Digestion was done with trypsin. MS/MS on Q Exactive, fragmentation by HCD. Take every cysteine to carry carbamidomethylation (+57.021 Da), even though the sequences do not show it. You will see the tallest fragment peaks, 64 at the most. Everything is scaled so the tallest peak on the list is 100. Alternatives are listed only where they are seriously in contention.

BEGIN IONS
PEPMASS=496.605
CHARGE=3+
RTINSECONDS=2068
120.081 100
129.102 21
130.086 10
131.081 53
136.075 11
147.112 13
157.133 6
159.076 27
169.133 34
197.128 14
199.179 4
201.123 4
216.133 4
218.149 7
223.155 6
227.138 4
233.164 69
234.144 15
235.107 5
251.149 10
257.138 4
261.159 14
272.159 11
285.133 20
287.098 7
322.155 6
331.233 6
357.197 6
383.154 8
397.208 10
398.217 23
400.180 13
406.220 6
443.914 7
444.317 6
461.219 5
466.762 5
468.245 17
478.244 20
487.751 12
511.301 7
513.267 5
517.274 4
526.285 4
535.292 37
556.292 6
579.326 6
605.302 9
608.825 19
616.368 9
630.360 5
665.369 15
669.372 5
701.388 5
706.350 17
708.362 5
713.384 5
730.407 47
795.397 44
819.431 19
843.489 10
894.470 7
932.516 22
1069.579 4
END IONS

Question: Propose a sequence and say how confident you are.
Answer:
#1 SALFHLITHAYSK (0.99)

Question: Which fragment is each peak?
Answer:
Imm-F: 120.081
y(1)-H2O: 129.102
y(1)-NH3: 130.086
a(2): 131.081
Imm-Y: 136.075
y(1): 147.112
b(2): 159.076
y(2)-H2O: 216.133
int(HL-CO): 223.155
int(LF-CO): 233.164
y(2): 234.144
int(AY): 235.107
int(HL): 251.149
int(FH-CO): 257.138
int(LF): 261.159
b(3): 272.159
int(FH): 285.133
y(3): 397.208
int(LFH): 398.217
y(10)(3+): 406.220
y(11)(3+): 443.914
y(8)(2+): 466.762
y(4): 468.245
int(LFHL): 511.301
y(9)-H2O(2+): 526.285
y(9)(2+): 535.292
b(5): 556.292
y(5): 605.302
y(10)(2+): 608.825
y(11)(2+): 665.369
b(6): 669.372
y(6): 706.350
y(7): 819.431
y(8): 932.516
y(9): 1069.579